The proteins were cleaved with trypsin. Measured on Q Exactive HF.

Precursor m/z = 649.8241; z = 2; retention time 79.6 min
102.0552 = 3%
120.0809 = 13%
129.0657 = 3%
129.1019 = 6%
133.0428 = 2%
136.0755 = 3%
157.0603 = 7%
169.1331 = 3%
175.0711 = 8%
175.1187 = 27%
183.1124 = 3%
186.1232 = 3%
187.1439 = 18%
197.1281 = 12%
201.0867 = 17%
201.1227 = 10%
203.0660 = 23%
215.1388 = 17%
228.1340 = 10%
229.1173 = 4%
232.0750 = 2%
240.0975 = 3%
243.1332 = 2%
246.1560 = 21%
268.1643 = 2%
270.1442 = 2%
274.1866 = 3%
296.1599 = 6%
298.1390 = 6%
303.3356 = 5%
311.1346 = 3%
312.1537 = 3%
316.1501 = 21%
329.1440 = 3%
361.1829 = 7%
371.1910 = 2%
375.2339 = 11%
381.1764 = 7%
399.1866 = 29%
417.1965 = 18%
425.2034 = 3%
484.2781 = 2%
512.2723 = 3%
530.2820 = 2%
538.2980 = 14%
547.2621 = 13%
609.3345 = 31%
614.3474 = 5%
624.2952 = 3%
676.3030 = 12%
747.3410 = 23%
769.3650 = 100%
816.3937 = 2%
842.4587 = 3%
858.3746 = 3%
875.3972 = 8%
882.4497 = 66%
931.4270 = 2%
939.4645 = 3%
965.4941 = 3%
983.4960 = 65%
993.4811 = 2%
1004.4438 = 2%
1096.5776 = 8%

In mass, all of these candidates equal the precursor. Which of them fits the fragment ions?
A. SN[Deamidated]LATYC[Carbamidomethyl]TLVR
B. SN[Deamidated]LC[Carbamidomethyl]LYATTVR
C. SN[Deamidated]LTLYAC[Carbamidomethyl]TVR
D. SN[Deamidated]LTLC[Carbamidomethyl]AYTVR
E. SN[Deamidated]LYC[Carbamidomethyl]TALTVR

D, i.e. SN[Deamidated]LTLC[Carbamidomethyl]AYTVR.

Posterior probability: 98%
Assignments: y6 at 769.3650, y7 at 882.4497, y8 at 983.4960, y5 at 609.3345, b4-H2O at 399.1866, y1 at 175.1187, b2 at 203.0660, b3 at 316.1501, internal LT-CO at 187.1439, b4 at 417.1965, internal LT at 215.1388, y4 at 538.2980, internal LT-H2O at 197.1281, y3 at 375.2339, internal TV at 201.1227, a2 at 175.0711, y9 at 1096.5776, b3-H2O at 298.1390, internal N[Deamidated]L at 229.1173, internal TV-H2O at 183.1124, b5-H2O at 512.2723, immonium Y at 136.0755, y2 at 274.1866, y8-H2O at 965.4941, internal C[Carbamidomethyl]A at 232.0750, b5 at 530.2820, immonium C(cam) at 133.0428